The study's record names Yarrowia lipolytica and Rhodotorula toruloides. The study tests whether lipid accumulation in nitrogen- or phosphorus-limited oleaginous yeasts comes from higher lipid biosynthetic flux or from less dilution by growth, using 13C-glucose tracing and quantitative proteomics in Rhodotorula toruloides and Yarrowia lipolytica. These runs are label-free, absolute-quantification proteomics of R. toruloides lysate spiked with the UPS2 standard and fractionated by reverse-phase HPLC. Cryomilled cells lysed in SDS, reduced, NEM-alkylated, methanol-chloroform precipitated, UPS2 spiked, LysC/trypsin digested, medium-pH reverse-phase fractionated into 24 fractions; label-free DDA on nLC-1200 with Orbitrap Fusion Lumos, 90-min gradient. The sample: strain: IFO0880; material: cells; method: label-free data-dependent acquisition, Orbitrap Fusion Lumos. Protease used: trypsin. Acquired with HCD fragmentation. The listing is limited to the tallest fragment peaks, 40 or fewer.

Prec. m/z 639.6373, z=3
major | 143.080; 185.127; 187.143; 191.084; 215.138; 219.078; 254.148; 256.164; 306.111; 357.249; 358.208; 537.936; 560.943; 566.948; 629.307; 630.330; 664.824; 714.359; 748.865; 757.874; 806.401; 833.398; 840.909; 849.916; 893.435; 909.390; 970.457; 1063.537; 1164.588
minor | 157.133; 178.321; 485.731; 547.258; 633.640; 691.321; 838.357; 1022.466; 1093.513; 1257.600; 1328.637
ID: SMSPSVASSIHSAEELER
Certainty: very likely, 90%
Intensity explained: 58%
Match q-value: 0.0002
Measured neutral mass: 1915.890 Da
Stretches of unproven order: S1-M2, S8-I10, S12-R18
Assigned peaks: 806.401 is y15++; 849.916 is y16++; 537.936 is y15+++; 757.874 is y14++; 664.824 is y12++; 191.084 is a2+; 714.359 is y13++; 566.948 is y16+++; 970.457 is y8+; 219.078 is b2+; 833.398 is y7+; 840.909 is y16-H2O++; 748.865 is y14-H2O++; 629.307 is y11++; 306.111 is b3+; 485.731 is y8++; 1328.637 is y12+; 1257.600 is y11+; 633.640 is precursor-H2O+++